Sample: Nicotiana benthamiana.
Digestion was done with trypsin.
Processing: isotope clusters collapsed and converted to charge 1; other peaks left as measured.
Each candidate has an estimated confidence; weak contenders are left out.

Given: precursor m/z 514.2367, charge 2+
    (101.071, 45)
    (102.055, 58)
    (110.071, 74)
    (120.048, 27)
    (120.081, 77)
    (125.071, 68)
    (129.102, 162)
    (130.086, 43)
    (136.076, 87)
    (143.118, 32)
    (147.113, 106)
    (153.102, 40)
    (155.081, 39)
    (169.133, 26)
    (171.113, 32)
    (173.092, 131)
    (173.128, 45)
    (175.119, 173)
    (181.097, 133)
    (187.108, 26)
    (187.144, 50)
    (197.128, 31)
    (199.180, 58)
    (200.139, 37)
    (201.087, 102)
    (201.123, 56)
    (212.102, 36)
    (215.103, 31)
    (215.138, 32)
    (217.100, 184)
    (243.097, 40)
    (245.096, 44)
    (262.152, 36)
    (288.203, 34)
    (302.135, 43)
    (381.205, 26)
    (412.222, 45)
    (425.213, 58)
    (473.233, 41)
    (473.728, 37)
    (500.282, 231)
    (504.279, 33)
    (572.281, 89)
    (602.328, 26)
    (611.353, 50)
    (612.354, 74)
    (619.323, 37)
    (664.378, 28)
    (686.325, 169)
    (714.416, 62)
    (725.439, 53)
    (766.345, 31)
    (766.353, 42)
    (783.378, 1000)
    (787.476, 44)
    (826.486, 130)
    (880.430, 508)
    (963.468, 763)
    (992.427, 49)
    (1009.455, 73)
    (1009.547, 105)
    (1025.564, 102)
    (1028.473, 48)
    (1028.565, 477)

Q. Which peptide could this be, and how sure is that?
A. M[Oxidation]PPNFYSR - 99%

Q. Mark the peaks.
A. 120.048 is a1; 120.081 is imm(F); 136.076 is imm(Y); 175.119 is y1; 181.097 is b2-CH4SO; 217.100 is a2; 245.096 is b2; 262.152 is y2; 425.213 is y3; 572.281 is y4; 686.325 is y5; 766.353 is y6-NH3; 783.378 is y6; 880.430 is y7

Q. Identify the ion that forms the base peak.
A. Peak at m/z 783.378, assigned y6: the last 6 residues (PNFYSR), charge 1+.

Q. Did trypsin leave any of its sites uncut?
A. Zero.

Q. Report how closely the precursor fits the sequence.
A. -0.4 ppm, based on a calculated m/z of 514.2369.

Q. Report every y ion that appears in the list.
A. y1, y2, y3, y4, y5, y6 and y7.